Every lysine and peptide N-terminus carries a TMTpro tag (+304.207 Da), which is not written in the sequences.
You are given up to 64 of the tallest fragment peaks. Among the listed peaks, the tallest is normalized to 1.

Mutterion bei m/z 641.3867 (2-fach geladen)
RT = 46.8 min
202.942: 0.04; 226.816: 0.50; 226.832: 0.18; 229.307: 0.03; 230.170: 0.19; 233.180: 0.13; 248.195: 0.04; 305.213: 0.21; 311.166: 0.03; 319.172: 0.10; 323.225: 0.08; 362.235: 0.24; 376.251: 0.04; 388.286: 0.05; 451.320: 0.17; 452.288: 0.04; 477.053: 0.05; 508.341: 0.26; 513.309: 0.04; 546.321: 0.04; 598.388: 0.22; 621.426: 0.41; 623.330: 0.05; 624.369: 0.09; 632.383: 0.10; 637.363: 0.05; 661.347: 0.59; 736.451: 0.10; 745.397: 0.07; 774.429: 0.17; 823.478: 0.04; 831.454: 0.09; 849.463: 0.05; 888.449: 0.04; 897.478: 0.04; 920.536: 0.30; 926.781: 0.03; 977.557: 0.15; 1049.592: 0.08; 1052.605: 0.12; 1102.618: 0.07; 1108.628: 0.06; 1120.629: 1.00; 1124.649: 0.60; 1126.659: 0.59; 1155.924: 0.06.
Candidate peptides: {"GPSDLGK": "confident, 99%"}
Mods: only the fixed ones | Calculated mass: 1280.7585 Da | Share of listed intensity explained: 36% | Bond coverage: 6 of 6 | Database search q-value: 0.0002 | Protein: Haem-binding uptake Tiki superfamily ChaN domain-containing protein (Bd2106, Q6MLA7) | Position in protein: 464-470 | Organism: Bdellovibrio bacteriovorus | Neutral mass: 1280.759 Da | Order not fixed by the main ion series: none
Fragment ions:
202.942: 0.04 (unknown); 226.816: 0.50 (unknown); 226.832: 0.18 (unknown); 229.307: 0.03 (unknown); 230.170: 0.19 (unknown); 233.180: 0.13 (unknown); 248.195: 0.04 (unknown); 305.213: 0.21 (cleaved tag); 311.166: 0.03 (unknown); 319.172: 0.10 (unknown); 323.225: 0.08 (unknown); 362.235: 0.24 (b1); 376.251: 0.04 (unknown); 388.286: 0.05 (unknown); 451.320: 0.17 (y1); 452.288: 0.04 (unknown); 477.053: 0.05 (unknown); 508.341: 0.26 (y2); 513.309: 0.04 (unknown); 546.321: 0.04 (b3); 598.388: 0.22 (unknown); 621.426: 0.41 (y3); 623.330: 0.05 (unknown); 624.369: 0.09 (unknown); 632.383: 0.10 (parent-H2O++); 637.363: 0.05 (unknown); 661.347: 0.59 (b4); 736.451: 0.10 (y4); 745.397: 0.07 (unknown); 774.429: 0.17 (b5); 823.478: 0.04 (y5); 831.454: 0.09 (b6); 849.463: 0.05 (unknown); 888.449: 0.04 (unknown); 897.478: 0.04 (unknown); 920.536: 0.30 (y6); 926.781: 0.03 (unknown); 977.557: 0.15 (unknown); 1049.592: 0.08 (unknown); 1052.605: 0.12 (unknown); 1102.618: 0.07 (unknown); 1108.628: 0.06 (unknown); 1120.629: 1.00 (unknown); 1124.649: 0.60 (unknown); 1126.659: 0.59 (unknown); 1155.924: 0.06 (unknown).

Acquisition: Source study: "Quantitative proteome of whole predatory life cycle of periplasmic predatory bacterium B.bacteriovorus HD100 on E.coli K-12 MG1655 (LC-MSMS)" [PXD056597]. The analysed material came from Bdellovibrio bacteriovorus HD100. Conditions of this sample: strain: HD100 and K-12 MG1655; material: cell pellet; genotype: wild type; medium: Ca/HEPES buffer. Proteins were subjected to digestion with trypsin. Tandem mass spectra were obtained on Orbitrap Fusion Lumos.